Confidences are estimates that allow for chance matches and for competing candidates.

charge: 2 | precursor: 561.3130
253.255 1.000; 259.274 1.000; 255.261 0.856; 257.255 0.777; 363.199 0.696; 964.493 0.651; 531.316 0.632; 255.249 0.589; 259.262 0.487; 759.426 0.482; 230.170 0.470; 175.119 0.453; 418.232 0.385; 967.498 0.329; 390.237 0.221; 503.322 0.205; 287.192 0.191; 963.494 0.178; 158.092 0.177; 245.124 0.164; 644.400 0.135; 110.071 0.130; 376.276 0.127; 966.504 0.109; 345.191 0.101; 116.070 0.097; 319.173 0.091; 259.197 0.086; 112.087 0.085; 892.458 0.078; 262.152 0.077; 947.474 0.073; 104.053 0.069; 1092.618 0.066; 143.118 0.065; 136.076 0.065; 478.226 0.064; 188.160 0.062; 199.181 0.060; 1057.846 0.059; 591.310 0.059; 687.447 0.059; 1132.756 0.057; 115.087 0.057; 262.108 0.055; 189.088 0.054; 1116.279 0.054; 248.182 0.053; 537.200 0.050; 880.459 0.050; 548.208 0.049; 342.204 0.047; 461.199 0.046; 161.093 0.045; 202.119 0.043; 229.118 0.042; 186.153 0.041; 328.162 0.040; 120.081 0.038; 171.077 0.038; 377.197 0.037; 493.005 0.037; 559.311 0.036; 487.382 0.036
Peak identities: 175.12 y1, 262.15 y2, 363.20 y3, 478.23 y4, 591.31 y5, 287.19 b1, 418.23 b2, 531.32 b3, 644.40 b4, 759.43 b5, 158.09 y1-NH3, 245.12 y2-NH3, 345.19 y3-H2O, 461.20 y4-NH3, 259.20 a1, 390.24 a2, 503.32 a3, 342.20 internal LID, 104.05 imm(M), 112.09 imm(R-NH3), 230.17 intact tag
Top hit: [TMT6plex]-GMLIDTSR
Certainty: 0.99
Other possibilities: none found
Elemental formula: C44[13C]4H85N12[15N]O15S
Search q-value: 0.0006
Residues whose order the peaks leave open: none

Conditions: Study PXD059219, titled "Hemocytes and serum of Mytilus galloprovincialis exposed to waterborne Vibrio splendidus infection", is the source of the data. Species sampled: Mytilus galloprovincialis. Recorded for this sample: run type: fraction series; material: hemocytes; tmt mix: 5 control and 5 Vibrio splendidus infected pools; fraction: high pH fraction 5. Proteins were cut into peptides with trypsin. Run on LTQ Orbitrap Elite.